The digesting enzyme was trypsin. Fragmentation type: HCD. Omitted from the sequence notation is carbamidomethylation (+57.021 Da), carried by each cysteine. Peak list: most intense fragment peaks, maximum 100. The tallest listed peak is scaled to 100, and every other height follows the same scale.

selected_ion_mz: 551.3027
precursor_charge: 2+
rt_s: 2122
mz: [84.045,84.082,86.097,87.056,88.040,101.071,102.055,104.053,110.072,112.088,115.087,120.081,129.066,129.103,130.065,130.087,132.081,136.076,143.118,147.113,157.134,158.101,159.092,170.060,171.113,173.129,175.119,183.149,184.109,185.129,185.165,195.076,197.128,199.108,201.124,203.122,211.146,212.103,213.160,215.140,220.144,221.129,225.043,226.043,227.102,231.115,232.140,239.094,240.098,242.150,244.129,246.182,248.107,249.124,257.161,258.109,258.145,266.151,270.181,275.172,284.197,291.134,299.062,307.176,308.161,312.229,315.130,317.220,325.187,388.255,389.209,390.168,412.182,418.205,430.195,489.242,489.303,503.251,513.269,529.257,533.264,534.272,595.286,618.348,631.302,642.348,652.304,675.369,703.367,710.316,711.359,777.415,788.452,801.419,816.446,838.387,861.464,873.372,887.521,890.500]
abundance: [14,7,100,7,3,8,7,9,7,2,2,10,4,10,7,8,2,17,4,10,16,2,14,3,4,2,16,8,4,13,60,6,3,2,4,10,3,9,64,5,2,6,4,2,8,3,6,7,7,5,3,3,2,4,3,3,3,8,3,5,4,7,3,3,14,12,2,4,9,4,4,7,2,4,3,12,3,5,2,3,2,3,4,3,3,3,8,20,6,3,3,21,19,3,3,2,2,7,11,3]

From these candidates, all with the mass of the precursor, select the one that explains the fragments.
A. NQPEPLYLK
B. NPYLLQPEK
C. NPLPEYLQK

C.

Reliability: 98%
Peak annotations:
m/z 84.05: immonium E-H2O
m/z 84.08: immonium K-NH3
m/z 86.10: immonium L/I
m/z 87.06: a1
m/z 101.07: immonium Q
m/z 102.06: immonium E
m/z 129.10: y1-H2O
m/z 130.09: y1-NH3
m/z 136.08: immonium Y
m/z 147.11: y1
m/z 184.11: a2
m/z 195.08: b2-NH3
m/z 212.10: b2
m/z 257.16: y2-H2O
m/z 258.15: y2-NH3
m/z 275.17: y2
m/z 307.18: b3-H2O
m/z 308.16: b3-NH3
m/z 325.19: b3
m/z 388.26: y3
m/z 389.21: y6 2+
m/z 390.17: internal-PEY
m/z 503.25: internal-LPEY
m/z 777.42: y6
m/z 890.50: y7
Probably mixed in: VLVLGETAAVK, charge 2, m/z 550.34; its peaks: b2 213.16, y2 246.18, b3 312.23, y3 317.22, y5 489.30, y6 618.35, y7 675.37, y8 788.45, y9 887.52